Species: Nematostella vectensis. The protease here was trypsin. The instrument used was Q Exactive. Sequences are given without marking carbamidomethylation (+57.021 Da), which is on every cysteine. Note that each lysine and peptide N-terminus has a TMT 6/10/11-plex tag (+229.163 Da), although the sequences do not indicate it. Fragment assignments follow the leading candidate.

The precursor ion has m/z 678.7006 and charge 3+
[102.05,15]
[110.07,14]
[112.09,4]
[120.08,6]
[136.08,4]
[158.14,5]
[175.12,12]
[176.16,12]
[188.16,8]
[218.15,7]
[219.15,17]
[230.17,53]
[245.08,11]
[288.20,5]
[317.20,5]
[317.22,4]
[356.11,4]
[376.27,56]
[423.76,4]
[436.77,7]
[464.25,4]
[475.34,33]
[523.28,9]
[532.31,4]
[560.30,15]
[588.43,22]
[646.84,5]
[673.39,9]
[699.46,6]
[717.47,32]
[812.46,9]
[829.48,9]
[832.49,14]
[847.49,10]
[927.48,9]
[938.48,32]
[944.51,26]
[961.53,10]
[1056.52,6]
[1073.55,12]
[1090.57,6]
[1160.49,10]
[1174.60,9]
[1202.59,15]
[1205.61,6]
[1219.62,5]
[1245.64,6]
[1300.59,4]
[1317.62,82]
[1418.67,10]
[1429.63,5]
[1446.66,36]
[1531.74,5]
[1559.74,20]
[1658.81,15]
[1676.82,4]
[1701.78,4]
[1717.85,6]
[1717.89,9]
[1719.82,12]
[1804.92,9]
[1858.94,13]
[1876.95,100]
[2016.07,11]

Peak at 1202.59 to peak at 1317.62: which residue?
The spacing comes out at 115.03. That corresponds to aspartate (D), residue mass 115.03.

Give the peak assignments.
376.27 = y1+ +K; 475.34 = y2+ +V; 588.43 = y3+ +L; 717.47 = y4+ +E; 832.49 = y5+ +D; 961.53 = y6+ +E; 1090.57 = y7+ +E; 1205.61 = y8+ +D; 1717.89 = y12+; 317.20 = b1+ +S; 560.30 = b3+ +GW; 673.39 = b4+ +L; 829.48 = b5+ +R; 944.51 = b6+ +D; 1073.55 = b7+ +E; 1202.59 = b8+ +E; 1317.62 = b9+ +D; 1446.66 = b10+ +E; 1559.74 = b11+ +L; 1658.81 = b12+ +V; 699.46 = y4-H2O+; 812.46 = b5-NH3+; 927.48 = b6-NH3+; 464.25 = b6-NH3++; 1056.52 = b7-NH3+; 1300.59 = b9-NH3+; 1429.63 = b10-NH3+; 532.31 = a3+; 1174.60 = a8+; 1418.67 = a10+; 245.08 = internal DE; 102.05 = imm. E; 112.09 = imm. R-NH3; 230.17 = cleaved tag

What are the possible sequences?
SGWLRDEEDELVK
Confidence: near certain
Alternative assignments: -

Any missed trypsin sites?
1, on the C-terminal side of R5.

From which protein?
procollagen-proline 4-dioxygenase (NEMVEDRAFT_v1g120225, A7SJ24), residues 380 to 392; it is shared, with other genes numbering 1.